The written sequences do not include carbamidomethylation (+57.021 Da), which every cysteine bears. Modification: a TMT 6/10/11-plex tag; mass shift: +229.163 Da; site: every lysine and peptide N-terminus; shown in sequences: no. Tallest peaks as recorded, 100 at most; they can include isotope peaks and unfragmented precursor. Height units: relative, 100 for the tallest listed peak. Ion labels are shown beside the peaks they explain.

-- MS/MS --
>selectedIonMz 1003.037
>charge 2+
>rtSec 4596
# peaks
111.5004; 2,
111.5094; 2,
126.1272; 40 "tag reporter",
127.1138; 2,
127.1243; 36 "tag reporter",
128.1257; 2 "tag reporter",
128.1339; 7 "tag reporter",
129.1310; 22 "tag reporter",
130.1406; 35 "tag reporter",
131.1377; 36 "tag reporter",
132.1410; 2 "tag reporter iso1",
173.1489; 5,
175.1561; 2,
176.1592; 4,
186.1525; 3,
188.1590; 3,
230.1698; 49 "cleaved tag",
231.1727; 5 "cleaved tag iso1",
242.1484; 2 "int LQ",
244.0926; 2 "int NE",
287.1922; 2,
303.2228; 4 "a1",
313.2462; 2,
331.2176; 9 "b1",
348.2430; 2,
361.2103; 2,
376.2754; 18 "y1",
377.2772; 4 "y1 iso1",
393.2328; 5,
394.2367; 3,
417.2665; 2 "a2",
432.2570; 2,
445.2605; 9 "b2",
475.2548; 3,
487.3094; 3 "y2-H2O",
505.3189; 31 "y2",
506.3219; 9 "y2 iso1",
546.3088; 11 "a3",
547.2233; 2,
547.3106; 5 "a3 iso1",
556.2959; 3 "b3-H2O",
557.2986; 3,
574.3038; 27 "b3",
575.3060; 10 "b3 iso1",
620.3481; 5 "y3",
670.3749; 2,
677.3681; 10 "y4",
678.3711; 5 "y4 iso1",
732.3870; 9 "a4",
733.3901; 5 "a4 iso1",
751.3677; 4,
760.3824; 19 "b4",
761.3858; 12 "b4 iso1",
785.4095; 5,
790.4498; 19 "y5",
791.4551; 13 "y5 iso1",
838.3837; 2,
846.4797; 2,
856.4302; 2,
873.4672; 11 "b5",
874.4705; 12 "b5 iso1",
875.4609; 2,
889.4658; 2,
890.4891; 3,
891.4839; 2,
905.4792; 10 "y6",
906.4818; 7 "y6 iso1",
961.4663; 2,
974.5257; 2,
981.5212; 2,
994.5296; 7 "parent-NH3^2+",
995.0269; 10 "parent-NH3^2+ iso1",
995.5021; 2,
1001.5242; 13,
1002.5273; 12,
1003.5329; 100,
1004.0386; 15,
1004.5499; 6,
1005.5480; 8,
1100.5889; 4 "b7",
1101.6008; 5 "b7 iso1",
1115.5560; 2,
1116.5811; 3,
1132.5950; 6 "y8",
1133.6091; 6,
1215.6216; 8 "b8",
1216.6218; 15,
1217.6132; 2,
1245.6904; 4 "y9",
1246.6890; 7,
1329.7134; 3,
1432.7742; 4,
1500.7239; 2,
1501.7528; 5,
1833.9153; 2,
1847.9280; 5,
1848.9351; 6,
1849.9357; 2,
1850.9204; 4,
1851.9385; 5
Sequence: TNEWLQVDLGDEK, confident
Molecular formula: C83[13C]8H143N19[15N]2O29
Bonds covered: 11 of 12
From protein: Neuropilin-1 (Nrp1, P97333)
Protein's organism: Mus musculus
Measured neutral mass: 2004.059 Da
Residues the ladder does not order: Q6-V7

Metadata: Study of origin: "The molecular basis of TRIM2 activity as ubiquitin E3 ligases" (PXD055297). The study's record names Homo sapiens and Mus musculus. Sample details: method: TMT isobaric labelling, high pH reversed-phase fractionation, nanoLC-MS/MS DDA; fraction: fraction 11. Proteins were subjected to digestion with trypsin. Dissociation method: HCD.